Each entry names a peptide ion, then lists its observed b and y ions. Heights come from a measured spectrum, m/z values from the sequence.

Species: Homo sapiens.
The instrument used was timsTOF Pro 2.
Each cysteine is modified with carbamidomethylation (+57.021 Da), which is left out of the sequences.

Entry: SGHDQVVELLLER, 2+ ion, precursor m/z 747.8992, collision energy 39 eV
<pre>
282.120 39% b3
304.162 46% y2
397.147 30% b4
417.246 100% y3
525.205 24% b5
530.330 17% y4
624.274 54% b6
643.414 49% y5
723.342 38% b7
772.456 41% y6
852.385 37% b8
871.525 43% y7
965.469 12% b9
970.593 29% y8
1078.553 30% b10
1098.652 32% y9
1191.637 19% b11
1213.679 45% y10
1320.679 15% b12
</pre>

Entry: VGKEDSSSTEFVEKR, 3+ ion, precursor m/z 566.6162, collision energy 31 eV
<pre>
285.192 54% b3
303.214 49% y2
339.700 18% y5^2
404.222 100% y6^2
414.235 46% b4
432.257 88% y3
454.745 48% y7^2
510.728 63% b10^2
529.262 42% b5
531.325 75% y4
541.777 77% y9^2
584.262 68% b11^2
585.293 6% y10^2
642.807 48% y11^2
678.393 65% y5
703.326 41% b7
707.328 6% y12^2
771.376 81% y13^2
790.358 27% b8
799.886 53% y14^2
807.436 36% y6
891.405 42% b9
908.484 46% y7
995.516 28% y8
1020.448 46% b10
1082.548 34% y9
1169.580 40% y10
1413.649 28% y12
</pre>

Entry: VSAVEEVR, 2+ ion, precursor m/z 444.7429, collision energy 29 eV
<pre>
403.230 87% y3
532.273 45% y4
631.341 49% y5
702.378 100% y6
789.410 51% y7
</pre>

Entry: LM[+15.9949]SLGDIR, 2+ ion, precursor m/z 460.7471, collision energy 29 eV
<pre>
288.203 69% y2
403.230 67% y3
460.251 84% y4
461.243 100% b4
573.336 74% y5
660.367 80% y6
807.403 74% y7
</pre>

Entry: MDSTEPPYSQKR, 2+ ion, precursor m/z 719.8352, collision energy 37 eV
<pre>
303.214 33% y2
334.107 100% b3
518.305 46% y4
564.197 40% b5
778.421 49% y6
875.473 51% y7
921.366 42% b8
1192.596 25% y10
</pre>

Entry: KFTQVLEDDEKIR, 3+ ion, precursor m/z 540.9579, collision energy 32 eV
<pre>
288.203 38% y2
330.687 53% y5^2
377.218 38% b3
388.201 59% y6^2
416.298 34% y3
452.722 31% y7^2
505.277 31% b4
509.264 28% y8^2
545.341 48% y4
604.345 100% b5
660.367 44% y5
673.352 57% y11^2
717.429 41% b6
746.886 35% y12^2
775.394 64% y6
846.472 28% b7
904.437 74% y7
1017.521 37% y8
1076.526 30% b9
1116.589 33% y9
1244.648 24% y10
1345.696 5% y11
</pre>

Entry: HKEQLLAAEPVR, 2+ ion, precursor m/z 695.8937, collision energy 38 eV
<pre>
395.204 66% b3
523.262 42% b4
571.320 96% y5
636.346 100% b5
642.357 74% y6
868.525 41% y8
996.584 64% y9
1125.626 69% y10
</pre>

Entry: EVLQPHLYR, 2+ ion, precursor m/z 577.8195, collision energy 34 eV
<pre>
229.118 65% b2
338.182 75% y2
451.266 88% y3
588.325 100% y4
685.378 66% y5
813.437 47% y6
926.521 18% y7
</pre>

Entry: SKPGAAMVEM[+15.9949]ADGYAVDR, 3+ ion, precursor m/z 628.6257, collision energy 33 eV
<pre>
312.161 55% y5^2
389.214 26% y3
436.221 68% b9^2
460.251 31% y4
507.221 54% y9^2
512.283 24% b6
602.770 35% b12^2
623.315 63% y5
643.323 45% b7
680.336 100% y6
742.392 30% b8
795.363 90% y7
834.871 37% y16^2
855.379 46% b17^2
866.400 57% y8
871.434 23% b9
1013.436 46% y9
1018.470 27% b10
1142.478 21% y10
1204.534 30% b12
1261.555 32% b13
</pre>

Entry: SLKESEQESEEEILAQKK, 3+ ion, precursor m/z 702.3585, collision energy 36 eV
<pre>
403.266 51% y3
474.303 35% y4
509.738 100% b9^2
587.388 61% y5
700.472 63% y6
703.302 49% b12^2
829.514 58% y7
888.929 93% y15^2
931.437 55% b8
952.976 20% y16^2
958.557 70% y8
1018.469 83% b9
1087.599 22% y9
1147.511 56% b10
</pre>

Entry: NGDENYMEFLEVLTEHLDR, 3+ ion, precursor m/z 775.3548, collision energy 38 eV
<pre>
403.230 49% y3
491.769 44% y8^2
540.289 18% y4
669.331 20% y5
686.367 40% y11^2
750.888 36% y12^2
770.379 41% y6
816.409 100% y13^2
883.463 59% y7
954.962 40% y15^2
1019.483 38% y16^2
1100.399 26% b9
1111.574 25% y9
1224.658 32% y10
</pre>

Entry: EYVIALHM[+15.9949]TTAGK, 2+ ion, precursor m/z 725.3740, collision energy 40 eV
<pre>
293.113 85% b2
376.219 72% y4
392.182 83% b3
477.267 65% y5
505.266 93% b4
576.303 72% b5
624.302 65% y6
761.361 83% y7
826.446 51% b7
874.445 69% y8
945.482 100% y9
973.481 42% b8
1058.566 89% y10
1074.529 42% b9
1157.635 77% y11
1246.614 52% b11
</pre>

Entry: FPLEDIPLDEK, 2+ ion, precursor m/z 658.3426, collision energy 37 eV
<pre>
245.128 70% b2
276.155 86% y2
358.213 23% b3
487.255 86% b4
504.266 54% y4
601.319 60% y5
602.282 53% b5
714.403 42% y6
715.366 35% b6
829.430 100% y7
958.473 16% y8
1040.530 26% b9
1071.557 82% y9
1168.610 37% y10
</pre>

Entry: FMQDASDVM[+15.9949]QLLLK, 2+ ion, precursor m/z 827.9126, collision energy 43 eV
<pre>
522.202 92% b4
593.239 38% b5
614.424 70% y5
761.459 24% y6
975.554 100% y8
1062.586 31% y9
1133.623 21% y10
1248.650 77% y11
1282.544 38% b11
1395.628 75% b12
</pre>